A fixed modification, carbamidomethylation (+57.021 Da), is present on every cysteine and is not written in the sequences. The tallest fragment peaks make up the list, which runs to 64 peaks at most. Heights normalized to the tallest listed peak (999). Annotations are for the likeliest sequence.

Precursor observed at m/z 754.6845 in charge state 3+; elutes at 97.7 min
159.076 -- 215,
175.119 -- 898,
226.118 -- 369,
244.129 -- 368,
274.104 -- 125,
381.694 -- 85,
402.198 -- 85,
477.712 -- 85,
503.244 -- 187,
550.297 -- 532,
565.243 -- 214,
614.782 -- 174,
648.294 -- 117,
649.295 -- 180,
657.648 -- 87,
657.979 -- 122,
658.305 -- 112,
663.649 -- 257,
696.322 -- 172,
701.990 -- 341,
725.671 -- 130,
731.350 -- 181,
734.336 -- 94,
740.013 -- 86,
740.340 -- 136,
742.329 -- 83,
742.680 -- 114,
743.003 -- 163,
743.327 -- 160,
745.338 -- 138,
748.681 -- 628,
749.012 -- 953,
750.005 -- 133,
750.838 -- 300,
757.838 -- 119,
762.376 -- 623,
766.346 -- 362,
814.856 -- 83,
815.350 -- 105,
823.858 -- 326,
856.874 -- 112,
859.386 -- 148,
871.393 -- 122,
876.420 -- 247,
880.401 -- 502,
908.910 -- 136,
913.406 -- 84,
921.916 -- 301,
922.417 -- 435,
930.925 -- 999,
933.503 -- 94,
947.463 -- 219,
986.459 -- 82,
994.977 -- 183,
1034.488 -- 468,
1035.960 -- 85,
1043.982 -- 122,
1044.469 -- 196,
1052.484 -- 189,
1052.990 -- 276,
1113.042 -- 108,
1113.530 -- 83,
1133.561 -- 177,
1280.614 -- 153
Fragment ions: no ion series assigned
Possible identities: not identified
Observed mass: 2261.032 Da

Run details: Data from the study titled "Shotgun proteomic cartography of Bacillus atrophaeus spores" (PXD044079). The sample comes from Bacillus atrophaeus ATCC 9372. The sample: strain: ATCC 9372; material: spores; extract: SDS-PAGE single band, trypsin digest. Digestion of the proteins employed trypsin. Instrument = Q Exactive HF.